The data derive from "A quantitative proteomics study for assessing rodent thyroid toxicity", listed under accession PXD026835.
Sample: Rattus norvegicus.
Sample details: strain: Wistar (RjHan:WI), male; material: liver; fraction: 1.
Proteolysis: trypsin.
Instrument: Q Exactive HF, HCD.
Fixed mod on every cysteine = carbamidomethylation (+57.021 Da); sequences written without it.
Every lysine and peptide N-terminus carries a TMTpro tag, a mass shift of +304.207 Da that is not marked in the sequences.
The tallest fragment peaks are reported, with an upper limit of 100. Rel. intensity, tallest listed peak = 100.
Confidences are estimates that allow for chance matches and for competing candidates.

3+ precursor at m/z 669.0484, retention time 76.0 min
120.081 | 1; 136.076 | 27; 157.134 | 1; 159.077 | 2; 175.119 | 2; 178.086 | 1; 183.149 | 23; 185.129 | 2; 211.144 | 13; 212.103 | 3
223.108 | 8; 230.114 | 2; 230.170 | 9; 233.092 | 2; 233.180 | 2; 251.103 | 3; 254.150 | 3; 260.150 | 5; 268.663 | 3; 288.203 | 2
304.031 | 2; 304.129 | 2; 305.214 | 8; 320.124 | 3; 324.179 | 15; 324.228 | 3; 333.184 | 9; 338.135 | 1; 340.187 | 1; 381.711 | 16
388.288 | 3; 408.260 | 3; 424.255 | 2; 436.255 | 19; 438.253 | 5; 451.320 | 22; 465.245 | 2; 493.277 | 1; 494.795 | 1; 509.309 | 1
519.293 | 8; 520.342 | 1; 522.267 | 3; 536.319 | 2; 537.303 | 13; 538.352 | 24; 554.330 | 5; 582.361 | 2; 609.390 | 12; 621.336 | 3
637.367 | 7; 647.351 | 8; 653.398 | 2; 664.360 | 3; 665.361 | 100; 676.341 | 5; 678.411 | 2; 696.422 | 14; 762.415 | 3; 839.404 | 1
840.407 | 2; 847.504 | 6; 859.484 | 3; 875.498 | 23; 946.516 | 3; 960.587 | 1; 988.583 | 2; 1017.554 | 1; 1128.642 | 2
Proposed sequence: MTQPLIASYSASK
P(correct): 0.99
Runners-up: none
Elemental formula: C77[13C]14H151N17[15N]4O26S | Theoretical neutral mass: 2004.1211 Da | Error: +1.1 ppm | Intensity explained: 77% | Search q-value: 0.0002 | Measured neutral mass: 2004.123 Da | Order taken from the database: none
Fragment annotation:
665.361,b3
136.076,immonium Y
538.352,y2
183.149,internal PL-28
875.498,b5
451.320,y1
436.255,b1
696.422,y4
211.144,internal PL
537.303,b2
609.390,y3
519.293,b2-18
647.351,b3-18
223.108,internal SY-28
305.214,whole tag
637.367,a3
847.504,a5
324.228,internal PLI
251.103,internal SY
212.103,internal TQ-18
762.415,b4
408.260,a1
946.516,y6
859.484,y5
320.124,internal SYS-18
988.583,b6
465.245,y6-17(2+)
233.092,internal SY-18
159.077,internal AS
1128.642,b8-18
678.411,y4-18
230.114,internal TQ
185.129,internal IA
1017.554,y7
338.135,internal SYS
509.309,a2
157.134,internal IA-28
520.342,y2-18
960.587,a6